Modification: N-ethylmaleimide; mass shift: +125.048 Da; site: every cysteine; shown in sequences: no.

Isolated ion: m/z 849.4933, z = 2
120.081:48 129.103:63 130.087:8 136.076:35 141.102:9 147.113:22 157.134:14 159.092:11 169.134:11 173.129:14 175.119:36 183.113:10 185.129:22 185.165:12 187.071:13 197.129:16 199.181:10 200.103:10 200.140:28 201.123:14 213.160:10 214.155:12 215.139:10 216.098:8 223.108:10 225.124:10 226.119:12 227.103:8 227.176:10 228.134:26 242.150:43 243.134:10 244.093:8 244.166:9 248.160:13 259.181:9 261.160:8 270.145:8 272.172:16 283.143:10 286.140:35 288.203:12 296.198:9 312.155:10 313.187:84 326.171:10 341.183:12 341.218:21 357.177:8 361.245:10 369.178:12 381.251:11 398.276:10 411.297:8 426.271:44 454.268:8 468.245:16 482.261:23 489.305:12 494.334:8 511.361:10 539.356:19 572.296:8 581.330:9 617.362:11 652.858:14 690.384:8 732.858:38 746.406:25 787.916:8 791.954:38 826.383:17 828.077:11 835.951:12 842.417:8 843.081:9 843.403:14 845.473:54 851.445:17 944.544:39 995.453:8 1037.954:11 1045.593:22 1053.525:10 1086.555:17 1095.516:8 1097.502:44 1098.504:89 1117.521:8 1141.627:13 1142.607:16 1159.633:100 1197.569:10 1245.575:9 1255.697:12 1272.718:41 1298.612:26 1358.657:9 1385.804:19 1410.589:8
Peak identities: 147.113 (y1), 361.245 (y3), 489.305 (y4), 617.362 (y5), 746.406 (y6), 845.473 (y7), 944.544 (y8), 1045.593 (y9), 1159.633 (y10), 1272.718 (y11), 1385.804 (y12), 185.129 (b2), 313.187 (b3), 426.271 (b4), 539.356 (b5), 129.103 (y1-H2O), 130.087 (y1-NH3), 1141.627 (y10-H2O), 1142.607 (y10-NH3), 1255.697 (y11-NH3), 157.134 (a2), 398.276 (a4), 511.361 (a5), 341.218 (LLN internal), 357.177 (VEQ internal)
Suggested sequence: LAQLLNTVVEQQTIK (secure, 99%)
Modifications: none | Theoretical neutral mass: 1696.9723 Da | Share of listed intensity explained: 37% | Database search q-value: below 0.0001 | Precursor neutral mass: 1696.972 Da | Order not fixed by the main ion series: L1-A2, T13-I14

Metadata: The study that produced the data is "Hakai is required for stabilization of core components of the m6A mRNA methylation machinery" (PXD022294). organism=Drosophila melanogaster. Sample conditions: strain: S2R+; material: cells; genotype: control knockdown (lacZ dsRNA). Digestion enzyme: trypsin. The spectra come from Q Exactive Plus, and fragmentation was by HCD.